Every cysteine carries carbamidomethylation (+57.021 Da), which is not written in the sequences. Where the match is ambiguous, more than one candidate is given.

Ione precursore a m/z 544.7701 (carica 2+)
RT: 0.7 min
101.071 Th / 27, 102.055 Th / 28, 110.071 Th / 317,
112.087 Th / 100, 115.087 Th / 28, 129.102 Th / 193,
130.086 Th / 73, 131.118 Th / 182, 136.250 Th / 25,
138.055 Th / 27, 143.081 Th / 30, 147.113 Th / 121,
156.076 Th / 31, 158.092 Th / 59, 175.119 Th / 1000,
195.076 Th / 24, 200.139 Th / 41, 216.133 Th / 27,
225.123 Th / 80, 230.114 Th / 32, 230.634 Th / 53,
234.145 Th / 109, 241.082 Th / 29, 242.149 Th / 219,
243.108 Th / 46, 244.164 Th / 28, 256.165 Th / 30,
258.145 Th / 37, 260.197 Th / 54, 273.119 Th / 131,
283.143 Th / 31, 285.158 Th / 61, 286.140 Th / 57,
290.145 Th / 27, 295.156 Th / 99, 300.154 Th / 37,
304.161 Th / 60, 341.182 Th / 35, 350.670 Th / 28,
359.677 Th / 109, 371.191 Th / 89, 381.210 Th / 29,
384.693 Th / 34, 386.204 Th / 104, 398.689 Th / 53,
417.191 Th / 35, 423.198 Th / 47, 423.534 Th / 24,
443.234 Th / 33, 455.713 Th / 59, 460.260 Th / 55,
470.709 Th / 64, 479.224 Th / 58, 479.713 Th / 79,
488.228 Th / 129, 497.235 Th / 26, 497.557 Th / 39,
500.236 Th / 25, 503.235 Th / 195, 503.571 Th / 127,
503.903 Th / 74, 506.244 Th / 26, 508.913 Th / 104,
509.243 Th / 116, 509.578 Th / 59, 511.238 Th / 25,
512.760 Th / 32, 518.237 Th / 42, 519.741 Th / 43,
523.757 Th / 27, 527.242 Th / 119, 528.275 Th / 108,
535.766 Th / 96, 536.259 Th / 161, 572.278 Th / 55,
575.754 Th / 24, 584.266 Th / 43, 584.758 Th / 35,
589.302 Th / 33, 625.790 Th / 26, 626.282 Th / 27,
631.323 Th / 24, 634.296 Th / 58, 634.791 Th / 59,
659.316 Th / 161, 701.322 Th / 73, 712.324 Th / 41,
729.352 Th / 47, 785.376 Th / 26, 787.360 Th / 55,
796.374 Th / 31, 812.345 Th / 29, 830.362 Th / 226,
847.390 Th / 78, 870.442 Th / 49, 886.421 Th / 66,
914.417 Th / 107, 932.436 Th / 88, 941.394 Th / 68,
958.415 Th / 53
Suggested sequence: unknown

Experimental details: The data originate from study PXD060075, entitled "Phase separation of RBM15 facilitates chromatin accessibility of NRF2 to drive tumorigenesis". The sample analysed here came from Homo sapiens. Sample details: extract: immunoprecipitate, in-gel digest. Enzyme: trypsin. Fragmentation by HCD; spectra measured on Q Exactive.